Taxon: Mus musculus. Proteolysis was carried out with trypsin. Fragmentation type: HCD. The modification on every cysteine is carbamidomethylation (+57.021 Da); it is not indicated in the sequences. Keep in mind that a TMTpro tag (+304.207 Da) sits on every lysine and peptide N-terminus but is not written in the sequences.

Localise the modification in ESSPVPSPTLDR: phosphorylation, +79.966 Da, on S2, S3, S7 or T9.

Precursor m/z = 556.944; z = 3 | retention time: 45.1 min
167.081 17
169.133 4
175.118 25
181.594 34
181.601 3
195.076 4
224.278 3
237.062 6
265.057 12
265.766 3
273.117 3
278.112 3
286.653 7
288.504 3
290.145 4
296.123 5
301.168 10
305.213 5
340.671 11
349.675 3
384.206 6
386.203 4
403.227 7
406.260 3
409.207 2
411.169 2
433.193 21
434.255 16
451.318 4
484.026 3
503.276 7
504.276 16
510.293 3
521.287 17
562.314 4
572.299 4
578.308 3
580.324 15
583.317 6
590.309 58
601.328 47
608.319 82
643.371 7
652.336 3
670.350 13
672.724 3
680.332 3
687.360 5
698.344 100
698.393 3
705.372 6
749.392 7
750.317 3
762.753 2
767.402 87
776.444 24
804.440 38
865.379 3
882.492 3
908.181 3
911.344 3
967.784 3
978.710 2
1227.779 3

The position is S7, as in ESSPVPS[Phospho]PTLDR. S7 fits y5^2+ at 301.168, y4 at 504.276 and y5 at 601.328; the alternative, T9, fails to. A modification at S7 accounts for y7^2+ at 433.193, b3 at 608.319 and b5 at 804.440, whereas one at S3 does not. A modification at S7 accounts for y7^2+ at 433.193, b3 at 608.319 and b5 at 804.440, whereas one at S2 does not.

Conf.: 99%
Explained peaks:
175.118 → y1
237.062 → internal PS[Phospho]-28
265.057 → internal PS[Phospho]
273.117 → y2-17
290.145 → y2
301.168 → y5^2+
305.213 → whole tag
384.206 → y7-98^2+
386.203 → y3-17
403.227 → y3
406.260 → a1
433.193 → y7^2+
434.255 → b1
503.276 → b2-18
504.276 → y4
521.287 → b2
580.324 → a3
583.317 → y5-18
590.309 → b3-18
601.328 → y5
608.319 → b3
670.350 → y6-98
687.360 → b4-18
705.372 → b4
750.317 → y6-18
767.402 → y7-98
776.444 → a5
804.440 → b5
865.379 → y7